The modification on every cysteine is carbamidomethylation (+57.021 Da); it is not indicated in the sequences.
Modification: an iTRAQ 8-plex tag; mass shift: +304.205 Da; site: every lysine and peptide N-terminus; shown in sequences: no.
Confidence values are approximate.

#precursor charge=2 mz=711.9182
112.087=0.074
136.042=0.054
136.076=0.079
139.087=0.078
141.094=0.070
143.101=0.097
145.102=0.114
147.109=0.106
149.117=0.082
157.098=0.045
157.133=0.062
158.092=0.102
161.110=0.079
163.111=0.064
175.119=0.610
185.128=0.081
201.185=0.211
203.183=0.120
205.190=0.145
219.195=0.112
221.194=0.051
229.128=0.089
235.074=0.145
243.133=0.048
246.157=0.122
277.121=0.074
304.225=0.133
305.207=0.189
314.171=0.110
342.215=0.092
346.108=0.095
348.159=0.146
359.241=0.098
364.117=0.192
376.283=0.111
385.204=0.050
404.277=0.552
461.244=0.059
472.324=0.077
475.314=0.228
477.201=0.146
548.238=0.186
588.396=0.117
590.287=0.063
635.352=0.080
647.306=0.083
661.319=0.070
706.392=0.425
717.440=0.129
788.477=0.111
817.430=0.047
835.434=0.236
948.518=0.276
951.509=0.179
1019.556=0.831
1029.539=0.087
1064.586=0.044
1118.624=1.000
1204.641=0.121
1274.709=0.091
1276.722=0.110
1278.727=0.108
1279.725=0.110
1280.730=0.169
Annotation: immonium R-NH3 112.09, int. AL-CO 157.13, y1-NH3 158.09, y1 175.12, int. AL 185.13, y2-NH3 229.13, int. AM[+31.9898] 235.07, int. LE 243.13, y2 246.16, int. M[+31.9898]I 277.12, int. ALE 314.17, y3-NH3 342.22, int. EAM[+31.9898]-H2O 346.11, int. AM[+31.9898]I 348.16, y3 359.24, int. EAM[+31.9898] 364.12, a1 376.28, b1 404.28, int. AM[+31.9898]IL 461.24, y4 472.32, b2 475.31, int. LEAM[+31.9898] 477.20, b3 588.40, y5 635.35, y6 706.39, b4 717.44, b5 788.48, y7-H2O 817.43, y7 835.43, y8 948.52, b6 951.51, y9 1019.56, b7 1064.59
Best hit: VALEAM[+31.9898]ILAR (strong)
PTMs: dioxidation on M6 | Molecular formula: C55[13C]7H111N16[15N]O18S | Share of listed intensity explained: 59% | Bond coverage: 9 of 9 | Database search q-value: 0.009 | Observed mass: 1421.822 Da

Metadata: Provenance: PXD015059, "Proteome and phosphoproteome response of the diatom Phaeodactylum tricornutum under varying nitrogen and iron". The sample is from Phaeodactylum tricornutum. The sample: material: cells. Proteins were proteolysed with trypsin. MS/MS acquired on LTQ Orbitrap Velos.